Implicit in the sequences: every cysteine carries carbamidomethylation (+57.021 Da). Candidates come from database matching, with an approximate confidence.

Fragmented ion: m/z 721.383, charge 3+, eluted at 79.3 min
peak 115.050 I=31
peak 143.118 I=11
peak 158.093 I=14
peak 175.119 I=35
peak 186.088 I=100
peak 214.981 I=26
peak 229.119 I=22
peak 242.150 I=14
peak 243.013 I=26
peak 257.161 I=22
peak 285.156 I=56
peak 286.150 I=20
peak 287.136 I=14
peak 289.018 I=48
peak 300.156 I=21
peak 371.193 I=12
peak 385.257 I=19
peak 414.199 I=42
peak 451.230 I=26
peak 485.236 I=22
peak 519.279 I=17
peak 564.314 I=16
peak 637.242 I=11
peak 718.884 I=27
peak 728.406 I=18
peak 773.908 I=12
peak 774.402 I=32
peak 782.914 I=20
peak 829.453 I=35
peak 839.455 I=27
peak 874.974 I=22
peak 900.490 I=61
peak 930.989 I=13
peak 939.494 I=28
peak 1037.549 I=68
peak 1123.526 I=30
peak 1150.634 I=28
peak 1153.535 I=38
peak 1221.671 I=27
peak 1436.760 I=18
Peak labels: 175.119 [y(1)] | 385.257 [y(3)] | 257.161 [y(4)(2+)] | 728.406 [y(6)] | 829.453 [y(7)] | 900.490 [y(8)] | 1037.549 [y(9)] | 519.279 [y(9)(2+)] | 1150.634 [y(10)] | 1221.671 [y(11)] | 1436.760 [y(13)] | 718.884 [y(13)(2+)] | 782.914 [y(14)(2+)] | 839.455 [y(15)(2+)] | 874.974 [y(16)(2+)] | 939.494 [y(17)(2+)] | 115.050 [b(1)] | 186.088 [b(2)] | 285.156 [b(3)] | 414.199 [b(4)] | 485.236 [b(5)] | 773.908 [y(14)-H2O(2+)] | 774.402 [y(14)-NH3(2+)] | 930.989 [y(17)-NH3(2+)] | 158.093 [a(2)] | 229.119 [int VE] | 242.150 [int LQ] | 287.136 [int SQA] | 300.156 [int AVE] | 371.193 [int AVEA]
Likeliest peptide: [Carbamyl]-AAVEALQSQALHATSQQPLR
ID confidence: very high
Monoisotopic mass: 2161.1240 Da
Organism: Homo sapiens
Neutral mass: 2161.127 Da
Residues the ladder does not order: S8-Q9, S15-Q16, P18-L19

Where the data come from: Material from Homo sapiens was analysed. Conditions of this sample: clinical group: histologically normal; time: fetal; material: placenta; extract: basic reversed-phase peptide fractionation; method: basic reversed-phase fractionation, LTQ Orbitrap Elite; fraction: 18. Digest: trypsin. Fragmentation | HCD.